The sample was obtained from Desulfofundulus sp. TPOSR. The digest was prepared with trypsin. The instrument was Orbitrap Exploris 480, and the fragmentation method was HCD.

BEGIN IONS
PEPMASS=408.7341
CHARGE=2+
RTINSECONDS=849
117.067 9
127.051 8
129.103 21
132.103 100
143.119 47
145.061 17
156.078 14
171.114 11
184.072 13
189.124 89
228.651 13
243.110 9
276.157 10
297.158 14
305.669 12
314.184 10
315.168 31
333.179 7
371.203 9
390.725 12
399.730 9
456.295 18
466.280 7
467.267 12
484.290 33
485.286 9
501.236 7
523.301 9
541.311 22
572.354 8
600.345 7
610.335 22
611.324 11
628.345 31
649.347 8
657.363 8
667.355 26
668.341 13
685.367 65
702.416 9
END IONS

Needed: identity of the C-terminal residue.
The residue is leucine or isoleucine (L/I).

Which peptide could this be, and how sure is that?
  KGQGIGSGL 99%

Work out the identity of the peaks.
y1: 132.103
y2: 189.124
y3: 276.157
y4: 333.179
b3: 314.184
b4: 371.203
b5: 484.290
b6: 541.311
b7: 628.345
b8: 685.367
y2-H2O: 171.114
y4-H2O: 315.168
b3-NH3: 297.158
b5-H2O: 466.280
b5-NH3: 467.267
b6-H2O: 523.301
b7-H2O: 610.335
b7-NH3: 611.324
b7-H2O^2: 305.669
b8-H2O: 667.355
b8-NH3: 668.341
a5: 456.295
p-H2O^2: 399.730
internal-GS-CO: 117.067
internal-GS-H2O: 127.051
internal-GS: 145.061
internal-GQG: 243.110

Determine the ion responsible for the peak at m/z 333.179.
mz=333.179; ion=y4; description=the last 4 residues (GSGL), charge 1+

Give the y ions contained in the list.
y1, y2, y3 and y4.

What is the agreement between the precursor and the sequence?
Compared with the calculated m/z (408.7323), the error amounts to +4.3 ppm.